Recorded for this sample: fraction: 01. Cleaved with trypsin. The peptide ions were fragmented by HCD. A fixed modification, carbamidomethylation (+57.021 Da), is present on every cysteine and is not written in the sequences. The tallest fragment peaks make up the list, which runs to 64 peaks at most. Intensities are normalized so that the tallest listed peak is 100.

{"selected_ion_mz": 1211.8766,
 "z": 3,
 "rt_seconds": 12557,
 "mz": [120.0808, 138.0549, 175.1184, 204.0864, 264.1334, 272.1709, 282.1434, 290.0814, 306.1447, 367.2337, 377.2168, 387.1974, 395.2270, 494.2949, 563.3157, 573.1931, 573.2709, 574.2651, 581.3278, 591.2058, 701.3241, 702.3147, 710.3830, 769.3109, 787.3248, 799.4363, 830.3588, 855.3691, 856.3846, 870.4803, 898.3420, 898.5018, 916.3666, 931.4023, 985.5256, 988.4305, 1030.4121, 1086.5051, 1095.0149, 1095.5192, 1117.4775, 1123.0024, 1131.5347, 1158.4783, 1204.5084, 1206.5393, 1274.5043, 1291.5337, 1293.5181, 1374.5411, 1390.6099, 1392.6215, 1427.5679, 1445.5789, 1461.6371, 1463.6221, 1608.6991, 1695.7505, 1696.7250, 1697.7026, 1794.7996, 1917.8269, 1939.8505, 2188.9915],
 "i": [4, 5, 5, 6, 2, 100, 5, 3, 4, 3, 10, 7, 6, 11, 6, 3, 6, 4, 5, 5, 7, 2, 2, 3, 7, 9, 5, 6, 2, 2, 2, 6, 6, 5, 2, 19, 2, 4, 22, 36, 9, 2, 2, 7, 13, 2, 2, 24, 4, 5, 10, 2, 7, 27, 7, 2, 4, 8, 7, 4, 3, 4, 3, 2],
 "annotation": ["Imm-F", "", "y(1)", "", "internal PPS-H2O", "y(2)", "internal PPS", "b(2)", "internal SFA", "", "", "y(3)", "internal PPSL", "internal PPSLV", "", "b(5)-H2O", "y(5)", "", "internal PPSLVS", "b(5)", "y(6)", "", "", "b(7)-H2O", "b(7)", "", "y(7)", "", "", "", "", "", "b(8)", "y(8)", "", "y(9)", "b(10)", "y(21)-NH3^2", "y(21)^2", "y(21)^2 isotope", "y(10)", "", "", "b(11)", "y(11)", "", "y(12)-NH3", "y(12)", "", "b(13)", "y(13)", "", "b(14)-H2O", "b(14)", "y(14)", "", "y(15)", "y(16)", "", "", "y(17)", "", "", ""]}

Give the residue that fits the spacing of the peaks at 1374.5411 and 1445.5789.
Observed difference: 71.0378. Matching residue: alanine (A). Residue mass: 71.0371.

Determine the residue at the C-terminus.
Arginine, R.

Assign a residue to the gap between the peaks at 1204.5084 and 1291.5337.
Between the peaks lies a gap of 87.0253, matching serine (S), for which the residue mass is 87.0320.

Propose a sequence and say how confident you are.
ECVDSPVEGGQSEAPPSLVSFAVSSEGTEQGEDPR
Confidence: very high, 99%

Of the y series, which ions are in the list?
y1, y2, y3, y5, y6, y7, y8, y9, y10, y11, y12, y13, y14, y15, y16, y17 and y21.